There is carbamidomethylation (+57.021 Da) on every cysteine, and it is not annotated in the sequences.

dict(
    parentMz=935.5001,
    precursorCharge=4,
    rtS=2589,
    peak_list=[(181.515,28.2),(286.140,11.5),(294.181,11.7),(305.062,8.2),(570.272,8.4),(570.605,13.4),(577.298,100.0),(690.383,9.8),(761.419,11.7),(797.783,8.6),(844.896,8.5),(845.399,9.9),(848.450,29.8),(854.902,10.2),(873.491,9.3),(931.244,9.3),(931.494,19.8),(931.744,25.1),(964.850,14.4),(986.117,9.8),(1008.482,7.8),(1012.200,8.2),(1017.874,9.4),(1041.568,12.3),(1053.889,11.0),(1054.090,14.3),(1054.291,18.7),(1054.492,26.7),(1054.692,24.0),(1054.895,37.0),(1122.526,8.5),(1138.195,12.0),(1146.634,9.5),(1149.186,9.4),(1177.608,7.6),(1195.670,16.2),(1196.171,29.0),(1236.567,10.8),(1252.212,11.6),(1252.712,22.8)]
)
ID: TTTPSLSFDKVPVLKEHSLPLVINNCSAIPADFK, probability 90%
Molecular formula: C169H272N42O51S
Calculated monoisotopic mass: 3737.9702 Da
Intensity explained: 59%
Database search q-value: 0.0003
Measured neutral mass: 3737.971 Da
Fragment matches: b3-H2O (286.140) | y2 (294.181) | y5 (577.298) | y6 (690.383) | y7 (761.419) | y8 (848.450) | parent-NH3++++ (931.244) | parent-NH3++++ M+1 (931.494) | parent-NH3++++ M+2 (931.744) | y9 (1008.482) | y27+++ (1017.874) | b29+++ (1054.895) | y10 (1122.526) | b11 (1177.608) | b22++ (1195.670) | b22++ M+1 (1196.171) | y11 (1236.567) | b23++ (1252.212) | b23++ M+1 (1252.712)

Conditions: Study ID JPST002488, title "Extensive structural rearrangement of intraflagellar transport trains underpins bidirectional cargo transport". Taxonomy: Chlamydomonas reinhardtii. Experimental condition: strain: CC-4422 (dhc1b-3, mt+); genotype: dhc1b-3 temperature-sensitive dynein-2 heavy chain mutant; material: cilia; treatment: 34 °C for 10 hours, in situ DSSO cross-linking; medium: Tris-acetate-phosphate (TAP); extract: DSSO cross-linked peptides, size exclusion chromatography fraction; fraction: SEC B2. The digesting enzyme was trypsin. The measurements were made on Orbitrap Eclipse.